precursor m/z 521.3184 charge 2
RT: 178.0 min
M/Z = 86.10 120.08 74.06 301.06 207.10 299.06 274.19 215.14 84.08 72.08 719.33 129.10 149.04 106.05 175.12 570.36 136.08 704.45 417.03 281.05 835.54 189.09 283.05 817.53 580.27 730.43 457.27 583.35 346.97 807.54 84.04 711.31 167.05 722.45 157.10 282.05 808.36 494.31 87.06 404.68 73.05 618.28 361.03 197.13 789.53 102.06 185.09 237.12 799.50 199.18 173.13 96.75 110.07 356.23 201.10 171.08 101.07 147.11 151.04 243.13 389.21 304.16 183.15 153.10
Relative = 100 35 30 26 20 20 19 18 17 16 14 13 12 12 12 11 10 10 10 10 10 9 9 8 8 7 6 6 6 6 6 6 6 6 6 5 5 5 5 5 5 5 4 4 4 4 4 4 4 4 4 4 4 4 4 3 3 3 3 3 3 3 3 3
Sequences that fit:
- EIIRPLITS (very likely, 95%)
PTMs: none; Molecular formula: C47H84N12O14; Theoretical neutral mass: 1040.6230 Da; Error: -0.7 ppm; Matched intensity: 40%; Backbone bonds with an ion: 4 of 8; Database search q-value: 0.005; From protein: Cytosolic Fe-S cluster assembly factor NUBP2 homolog (TRIADDRAFT_53697, B3RPX4); Protein positions: 257-265; Observed mass: 1040.622 Da
Fragment matches:
* 106.05 = y(1)
* 207.10 = y(2)
* 799.50 = y(7)
* 243.13 = b(2)
* 722.45 = b(6)
* 835.54 = b(7)
* 189.09 = y(2)-H2O
* 494.31 = b(4)-H2O
* 704.45 = b(6)-H2O
* 817.53 = b(7)-H2O
* 102.06 = a(1)
* 215.14 = a(2)
* 807.54 = a(7)
* 74.06 = imm(T)
* 84.04 = imm(E-H2O)
* 86.10 = imm(L/I)
Likely co-fragmented peptide: KGTGIIPSPMFEER [z=3] - y(1) 175.12, y(2) 304.16, b(5) 457.27, b(6) 570.36, y(4) 580.27, y(5) 711.31, y(6) 808.36

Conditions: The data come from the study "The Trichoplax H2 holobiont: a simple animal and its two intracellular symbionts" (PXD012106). The sample is from Trichoplax sp. H2. Recorded for this sample: material: whole animals. Enzyme used for proteolysis: trypsin. The instrument was Q Exactive, and the fragmentation method was HCD.